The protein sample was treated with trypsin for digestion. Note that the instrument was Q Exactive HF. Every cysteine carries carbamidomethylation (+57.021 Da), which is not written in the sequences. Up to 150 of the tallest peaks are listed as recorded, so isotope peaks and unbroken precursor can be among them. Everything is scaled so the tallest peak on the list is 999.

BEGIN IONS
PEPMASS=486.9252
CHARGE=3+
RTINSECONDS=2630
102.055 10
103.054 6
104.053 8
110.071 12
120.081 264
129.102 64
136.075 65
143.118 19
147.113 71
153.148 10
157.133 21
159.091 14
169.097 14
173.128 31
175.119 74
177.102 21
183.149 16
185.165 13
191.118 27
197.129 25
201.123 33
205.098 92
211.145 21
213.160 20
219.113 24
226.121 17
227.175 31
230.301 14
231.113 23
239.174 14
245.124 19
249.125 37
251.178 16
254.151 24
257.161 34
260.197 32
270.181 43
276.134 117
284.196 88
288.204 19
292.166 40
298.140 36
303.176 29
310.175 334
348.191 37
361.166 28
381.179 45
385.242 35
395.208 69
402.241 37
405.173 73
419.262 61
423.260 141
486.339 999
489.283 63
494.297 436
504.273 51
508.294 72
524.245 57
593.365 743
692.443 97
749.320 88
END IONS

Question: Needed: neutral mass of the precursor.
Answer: The calculation (m/z − 1.00728) × 3 returns 1457.754 Da.

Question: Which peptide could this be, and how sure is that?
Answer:
  FGAFENTVVALYK 0.99

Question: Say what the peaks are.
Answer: imm. E (102.055), imm. F (120.081), y(1)-18 (129.102), imm. Y (136.075), y(1) (147.113), internal TV-28 (173.128), a(2) (177.102), internal AF-28 (191.118), internal TV (201.123), b(2) (205.098), internal AF (219.113), internal VVA (270.181), b(3) (276.134), internal VAL (284.196), y(2)-18 (292.166), y(2) (310.175), internal ALY (348.191), internal GAFE (405.173), y(3) (423.260), y(4) (494.297), y(5) (593.365), b(7)-18 (749.320)

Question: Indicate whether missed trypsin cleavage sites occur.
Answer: It has none.